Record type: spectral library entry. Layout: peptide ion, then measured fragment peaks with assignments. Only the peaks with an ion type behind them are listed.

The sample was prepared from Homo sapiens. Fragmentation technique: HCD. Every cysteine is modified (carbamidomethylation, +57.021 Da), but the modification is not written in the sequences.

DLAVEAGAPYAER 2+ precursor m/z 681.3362
<peaks>
[141.102, 22] AP-CO internal
[143.117, 77] AV-CO internal
[169.096, 18] AP internal
[171.112, 80] AV internal
[175.118, 88] y1+
[185.128, 17] LA internal
[201.122, 409] a2+
[229.117, 664] b2+
[233.127, 16] PY-CO internal
[261.122, 17] PY internal
[282.144, 16] b3-H2O+
[284.194, 14] LAV internal
[300.154, 879] b3+
[304.160, 19] y2+
[329.144, 15] EAGA internal
[371.188, 27] AVEA internal
[371.230, 36] a4+
[375.198, 24] y3+
[399.222, 109] b4+
[482.224, 22] y9++
[510.253, 15] b5-H2O+
[528.264, 50] b5+
[599.301, 20] b6+
[618.286, 45] y5-NH3+
[635.312, 497] y5+
[656.321, 20] b7+
[706.347, 150] y6+
[763.369, 708] y7+
[834.406, 703] y8+
[945.438, 80] y9-H2O+
[963.448, 1000] y9+
[1062.515, 264] y10+
[1133.552, 105] y11+
</peaks>
Conf.: confident

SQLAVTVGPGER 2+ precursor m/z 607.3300
<peaks>
[175.118, 98] y1+
[185.127, 58] LA internal
[188.102, 31] a2+
[198.086, 29] b2-H2O+
[199.070, 82] b2-NH3+
[201.123, 27] VT internal
[216.097, 955] b2+
[242.149, 25] QL internal
[254.148, 24] VGP internal
[258.143, 23] TVG internal
[287.133, 22] y2-NH3+
[311.170, 43] b3-H2O+
[312.153, 42] b3-NH3+
[329.180, 463] b3+
[355.196, 23] TVGP internal
[372.222, 32] a4+
[382.207, 59] b4-H2O+
[383.187, 63] b4-NH3+
[400.217, 218] b4+
[441.204, 46] y4-NH3+
[458.233, 171] y4+
[481.275, 31] b5-H2O+
[482.258, 27] b5-NH3+
[498.228, 90] y5-NH3+
[515.255, 600] y5+
[582.323, 71] b6-H2O+
[598.328, 23] parent-H2O++
[614.323, 305] y6+
[681.390, 24] b7-H2O+
[697.359, 22] y7-H2O+
[715.370, 1000] y7+
[796.423, 23] y8-H2O+
[814.437, 754] y8+
[867.466, 26] y9-H2O+
[885.474, 832] y9+
[998.558, 644] y10+
</peaks>
Conf.: confident

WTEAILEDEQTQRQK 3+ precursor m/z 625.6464
<peaks>
[101.071, 98] imm. Q
[102.055, 150] imm. E
[129.103, 333] y1-H2O+
[130.087, 232] y1-NH3+
[147.113, 396] y1+
[159.092, 1000] imm. W
[258.145, 97] y2-NH3+
[260.140, 102] a2+
[288.135, 112] b2+
[302.135, 169] TEA internal
[459.248, 124] y7++
[516.759, 107] y8++
[581.277, 163] y9++
[619.975, 113] parent-NH3+++
[620.312, 167] parent-NH3+++ M+1
[637.820, 587] y10++
[660.380, 107] y5+
[694.363, 234] y11++
[729.881, 379] y12++
[785.394, 142] y13-H2O++
[788.442, 113] y6+
[794.404, 565] y13++
[844.928, 392] y14++
[1032.498, 288] y8+
[1161.545, 187] y9+
[1274.636, 156] y10+
</peaks>
Conf.: confident

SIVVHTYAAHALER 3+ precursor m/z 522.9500
<peaks>
[136.076, 465] imm. Y
[173.128, 1000] a2+
[175.119, 585] y1+
[183.112, 95] b2-H2O+
[185.165, 231] IV-CO internal
[201.123, 534] b2+
[213.159, 99] IV internal
[237.136, 162] VH internal
[239.114, 173] HT internal
[300.192, 189] b3+
[313.174, 146] y5++
[417.248, 158] y3+
[488.283, 452] y4+
[516.270, 127] y9++
[575.790, 385] y10-H2O++
[584.796, 238] y10++
[625.343, 236] y5+
[696.376, 196] y6+
[767.424, 283] y7+
[930.475, 380] y8+
[942.493, 130] b9+
[1031.530, 408] y9+
</peaks>
Conf.: confident

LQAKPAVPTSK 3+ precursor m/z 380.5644
<peaks>
[129.103, 389] y1-H2O+
[130.087, 59] y1-NH3+
[147.113, 65] y1+
[171.113, 37] AV internal
[200.140, 131] AK internal
[216.627, 445] y4++
[225.124, 87] b2-NH3+
[234.145, 163] y2+
[242.151, 256] b2+
[268.165, 33] PAV internal
[305.189, 38] b6++
[313.188, 79] b3+
[317.182, 27] y3-H2O+
[335.194, 125] y3+
[346.210, 121] b7-NH3++
[350.206, 224] y7++
[354.725, 155] b7++
[374.891, 165] parent-NH3+++
[414.235, 133] y4-H2O+
[432.246, 1000] y4+
[449.771, 202] y9++
[504.797, 296] y10-H2O++
[505.290, 674] y10-NH3++
[513.803, 271] y10++
[531.317, 36] y5+
[609.372, 235] b6+
[699.404, 509] y7+
[708.440, 174] b7+
</peaks>
Conf.: confident